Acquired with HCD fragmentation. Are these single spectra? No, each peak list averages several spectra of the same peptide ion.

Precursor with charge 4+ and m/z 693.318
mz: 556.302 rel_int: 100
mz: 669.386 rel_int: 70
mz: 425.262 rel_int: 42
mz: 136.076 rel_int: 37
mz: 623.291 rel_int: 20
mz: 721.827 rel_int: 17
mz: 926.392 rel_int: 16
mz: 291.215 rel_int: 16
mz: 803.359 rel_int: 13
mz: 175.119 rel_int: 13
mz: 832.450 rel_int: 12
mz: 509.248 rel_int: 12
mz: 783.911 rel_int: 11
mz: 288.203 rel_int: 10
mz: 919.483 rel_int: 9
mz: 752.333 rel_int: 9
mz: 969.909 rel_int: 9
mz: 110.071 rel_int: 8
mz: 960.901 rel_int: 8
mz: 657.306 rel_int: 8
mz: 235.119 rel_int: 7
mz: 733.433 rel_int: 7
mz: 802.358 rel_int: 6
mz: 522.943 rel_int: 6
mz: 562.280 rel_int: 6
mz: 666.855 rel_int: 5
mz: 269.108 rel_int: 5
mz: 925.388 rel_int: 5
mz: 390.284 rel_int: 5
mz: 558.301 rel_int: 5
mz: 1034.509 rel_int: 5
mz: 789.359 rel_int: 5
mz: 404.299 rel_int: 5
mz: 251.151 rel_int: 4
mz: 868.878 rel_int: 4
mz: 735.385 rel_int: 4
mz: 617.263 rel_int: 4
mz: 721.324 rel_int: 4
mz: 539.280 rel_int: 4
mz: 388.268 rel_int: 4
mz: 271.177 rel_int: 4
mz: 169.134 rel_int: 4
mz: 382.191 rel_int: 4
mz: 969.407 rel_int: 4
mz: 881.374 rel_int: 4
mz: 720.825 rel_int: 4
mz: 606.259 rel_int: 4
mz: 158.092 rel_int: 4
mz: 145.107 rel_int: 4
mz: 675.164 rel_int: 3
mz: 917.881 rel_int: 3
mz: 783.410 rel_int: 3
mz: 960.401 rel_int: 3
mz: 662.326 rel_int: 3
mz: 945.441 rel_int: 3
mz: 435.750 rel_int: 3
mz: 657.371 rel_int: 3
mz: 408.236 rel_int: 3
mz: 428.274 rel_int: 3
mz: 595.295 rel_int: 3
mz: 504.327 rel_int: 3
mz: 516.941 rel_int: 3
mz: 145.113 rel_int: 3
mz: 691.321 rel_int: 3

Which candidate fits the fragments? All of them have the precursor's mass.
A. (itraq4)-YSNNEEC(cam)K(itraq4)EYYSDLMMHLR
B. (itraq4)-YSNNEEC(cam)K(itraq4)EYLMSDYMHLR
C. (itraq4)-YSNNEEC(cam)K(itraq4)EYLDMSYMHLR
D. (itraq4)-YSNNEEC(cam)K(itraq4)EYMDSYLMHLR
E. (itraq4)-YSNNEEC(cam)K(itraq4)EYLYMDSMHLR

Which one? D, (itraq4)-YSNNEEC(cam)K(itraq4)EYMDSYLMHLR.

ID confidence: 99%
Annotated peaks:
- 110.071: immonium H
- 136.076: immonium Y
- 145.107: cleaved tag
- 158.092: y(1)-NH3
- 175.119: y(1)
- 251.151: internal-HL
- 269.108: internal-MH
- 271.177: y(2)-NH3
- 288.203: y(2)
- 382.191: internal-LMH
- 408.236: y(3)-NH3
- 425.262: y(3)
- 509.248: b(3)
- 539.280: y(4)-NH3
- 556.302: y(4)
- 562.280: internal-EC(cam)K(itraq4)
- 595.295: a(4)
- 606.259: b(4)-NH3
- 623.291: b(4)
- 657.306: b(8)²⁺
- 669.386: y(5)
- 691.321: internal-EEC(cam)K(itraq4)
- 720.825: y(11)-NH3²⁺
- 721.324: y(11)-NH3²⁺ 13C
- 721.827: b(9)²⁺
- 752.333: b(5)
- 803.359: b(10)²⁺
- 832.450: y(6)
- 868.878: b(11)²⁺
- 881.374: b(6)
- 917.881: b(12)-NH3²⁺
- 919.483: y(7)
- 926.392: b(12)²⁺
- 945.441: y(13)²⁺
- 960.901: b(13)-H2O²⁺
- 969.909: b(13)²⁺
- 1034.509: y(8)